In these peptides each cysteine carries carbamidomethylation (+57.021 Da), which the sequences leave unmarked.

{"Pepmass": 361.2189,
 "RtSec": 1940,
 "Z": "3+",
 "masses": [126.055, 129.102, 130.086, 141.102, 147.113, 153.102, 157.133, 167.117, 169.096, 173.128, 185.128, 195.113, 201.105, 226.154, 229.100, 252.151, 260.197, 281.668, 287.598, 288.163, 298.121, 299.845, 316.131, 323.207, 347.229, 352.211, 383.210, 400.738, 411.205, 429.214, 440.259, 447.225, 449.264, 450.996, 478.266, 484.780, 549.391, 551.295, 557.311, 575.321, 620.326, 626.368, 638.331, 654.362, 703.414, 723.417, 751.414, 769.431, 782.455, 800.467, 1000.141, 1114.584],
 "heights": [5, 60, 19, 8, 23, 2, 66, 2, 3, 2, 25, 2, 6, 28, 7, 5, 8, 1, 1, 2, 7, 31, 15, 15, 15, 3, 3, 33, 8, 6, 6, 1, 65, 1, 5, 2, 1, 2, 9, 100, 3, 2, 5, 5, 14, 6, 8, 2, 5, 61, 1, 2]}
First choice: LAPPKPMSLK
Conf.: 99%
Other possibilities: none
Molecular formula: C50H88N12O12S
Cleavages seen: 9 of 9
Peak identities:
129.102	y1-H2O
130.086	y1-NH3
141.102	internal AP-CO
147.113	y1
157.133	a2
167.117	b2-H2O
169.096	internal AP
185.128	b2
195.113	internal PP
201.105	internal PM-CO
226.154	internal PK
229.100	internal PM
260.197	y2
288.163	y5²⁺
298.121	internal PMS-H2O
299.845	y8³⁺
316.131	internal PMS
323.207	internal PPK
347.229	y3
352.211	y6²⁺
400.738	y7²⁺
429.214	internal PMSL
440.259	y8-H2O²⁺
449.264	y8²⁺
478.266	y4
484.780	y9²⁺
551.295	internal PPKPM
557.311	y5-H2O
575.321	y5
638.331	internal PPKPMS
654.362	internal PKPMSL
703.414	y6
782.455	y7-H2O
800.467	y7

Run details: The biological source of the sample is Homo sapiens. The experiment used HCD for fragmentation.